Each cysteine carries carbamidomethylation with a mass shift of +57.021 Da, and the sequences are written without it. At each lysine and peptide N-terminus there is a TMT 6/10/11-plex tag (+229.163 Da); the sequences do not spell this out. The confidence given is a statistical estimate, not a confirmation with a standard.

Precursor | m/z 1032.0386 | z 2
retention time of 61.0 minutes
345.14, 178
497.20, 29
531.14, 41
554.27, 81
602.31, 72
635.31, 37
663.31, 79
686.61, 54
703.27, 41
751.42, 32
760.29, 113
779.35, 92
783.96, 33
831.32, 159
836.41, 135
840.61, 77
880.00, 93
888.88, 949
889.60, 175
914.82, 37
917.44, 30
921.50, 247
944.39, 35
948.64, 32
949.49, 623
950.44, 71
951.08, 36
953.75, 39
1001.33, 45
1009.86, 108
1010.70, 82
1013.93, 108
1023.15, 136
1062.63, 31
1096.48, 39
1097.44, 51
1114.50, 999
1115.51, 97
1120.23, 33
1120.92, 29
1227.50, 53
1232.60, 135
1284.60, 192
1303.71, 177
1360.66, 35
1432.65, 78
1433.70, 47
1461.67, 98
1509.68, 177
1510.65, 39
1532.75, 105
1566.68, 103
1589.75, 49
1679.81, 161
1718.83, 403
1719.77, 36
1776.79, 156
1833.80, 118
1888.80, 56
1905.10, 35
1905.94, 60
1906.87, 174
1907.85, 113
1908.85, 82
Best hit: GPP(ox)GPQGLP(ox)GLAGTAGEP(ox)GR
Assignment confidence: 75%
Neutral mass: 2062.063 Da
Assignments:
  345.14 y3
  497.20 b3
  531.14 y5
  554.27 b4
  602.31 y6
  703.27 y7
  751.42 a6
  760.29 y8
  779.35 b6
  783.96 y17 2+
  831.32 y9
  836.41 b7
  840.61 y18 2+
  880.00 y19-H2O 2+
  888.88 y19 2+
  921.50 a8
  944.39 y10
  949.49 b8
  950.44 b8 isotope
  1001.33 y11
  1023.15 p-H2O 2+
  1062.63 b9
  1096.48 y12-H2O
  1097.44 y12-NH3
  1114.50 y12
  1115.51 y12 isotope
  1227.50 y13
  1232.60 b11
  1284.60 y14
  1303.71 b12
  1360.66 b13
  1461.67 b14
  1509.68 y16
  1510.65 y16 isotope
  1532.75 b15
  1566.68 y17
  1589.75 b16
  1679.81 y18
  1718.83 b17
  1719.77 b17 isotope
  1776.79 y19
  1888.80 b19

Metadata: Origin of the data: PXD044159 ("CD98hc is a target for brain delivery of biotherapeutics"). Organism(s): Homo sapiens. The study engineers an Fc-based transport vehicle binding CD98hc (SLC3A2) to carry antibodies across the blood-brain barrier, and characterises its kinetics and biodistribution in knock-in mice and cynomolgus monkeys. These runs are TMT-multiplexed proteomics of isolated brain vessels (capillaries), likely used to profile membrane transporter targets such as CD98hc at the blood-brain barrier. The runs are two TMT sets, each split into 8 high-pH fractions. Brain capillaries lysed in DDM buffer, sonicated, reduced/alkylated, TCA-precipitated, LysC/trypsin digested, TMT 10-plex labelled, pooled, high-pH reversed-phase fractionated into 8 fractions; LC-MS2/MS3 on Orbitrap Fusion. Digest: trypsin. The instrument was Orbitrap Fusion, and the fragmentation method was CID. The fragment scans are low resolution (about ±0.5 m/z).